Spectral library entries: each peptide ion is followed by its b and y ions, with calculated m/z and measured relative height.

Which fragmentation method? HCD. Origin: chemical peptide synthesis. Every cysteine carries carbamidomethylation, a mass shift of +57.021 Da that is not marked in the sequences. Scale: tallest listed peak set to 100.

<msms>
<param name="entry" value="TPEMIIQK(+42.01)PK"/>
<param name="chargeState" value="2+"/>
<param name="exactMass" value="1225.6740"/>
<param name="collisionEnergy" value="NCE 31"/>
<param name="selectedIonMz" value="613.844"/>
<mzs>147.1128 199.1077 244.1656 328.1503 384.7525 414.2711 459.1908 542.3297 563.3204 572.2748 655.4138 685.3589 768.4978 813.4175 899.5383 983.5230 1028.5809 1125.6337</mzs>
<intensities>6 56 38 49 1 36 30 43 85 16 100 6 82 4 84 3 65 7</intensities>
<assignment>"y(1)" "b(2)" "y(2)" "b(3)" "y(6)++" "y(3)" "b(4)" "y(4)" "y(9)++" "b(5)" "y(5)" "b(6)" "y(6)" "b(7)" "y(7)" "b(8)" "y(8)" "y(9)"</assignment>
</msms>

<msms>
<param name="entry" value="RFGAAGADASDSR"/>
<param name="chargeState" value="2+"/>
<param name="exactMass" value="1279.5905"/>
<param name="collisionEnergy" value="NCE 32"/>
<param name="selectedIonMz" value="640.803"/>
<mzs>175.1190 262.1510 432.2354 503.2725 535.2471 631.3311 746.3580 778.3326 817.3951 849.3697 904.4272 977.4283 1019.4541 1106.4861 1124.4967</mzs>
<intensities>6 100 1 1 22 2 27 2 3 1 2 3 59 3 6</intensities>
<assignment>"y(1)" "y(2)" "b(4)" "b(5)" "y(5)" "b(7)" "b(8)" "y(8)" "b(9)" "y(9)" "b(10)" "y(11)" "b(11)" "b(12)" "y(12)"</assignment>
</msms>